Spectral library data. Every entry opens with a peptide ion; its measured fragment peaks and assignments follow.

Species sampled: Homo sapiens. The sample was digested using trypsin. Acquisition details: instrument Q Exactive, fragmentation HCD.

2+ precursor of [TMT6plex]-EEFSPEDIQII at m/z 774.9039
120.081 10 imm F
132.102 2 y1
136.076 2
171.092 1
175.119 5
196.145 3
197.129 5
199.108 2 PE-CO internal
201.123 8 DI-CO internal
214.155 5 IQ-CO internal
227.102 9 PE internal
229.118 4 DI internal
230.170 18 tag ion
242.150 7 IQ internal
245.186 4 y2
248.181 13
270.144 1
331.218 4 a1
342.129 44 PED internal
345.197 4
352.677 4
355.234 2 y3-H2O
359.213 9 b1
376.275 11
387.205 2
427.219 1
429.162 4 SPED internal
458.281 4
460.261 5 a2
488.256 20 b2
517.315 2
557.347 2
564.308 2
564.811 3
588.354 2
607.329 10 a3
613.841 2
635.323 28 b3
658.394 1
682.353 1
694.362 12 a4
704.347 13 b4-H2O
715.043 2
715.373 2
716.416 5
718.348 2
721.355 2
722.356 70 b4
741.434 2
745.386 2
807.446 2
817.411 1
920.456 5 a6
948.450 9 b6
991.497 1
1045.467 5 b7-H2O
1057.602 1
1062.479 5
1063.478 100 b7
1143.061 1
1148.570 2 a8
1176.565 11 b8
1193.585 2
1304.614 4 b9
P(correct): 99%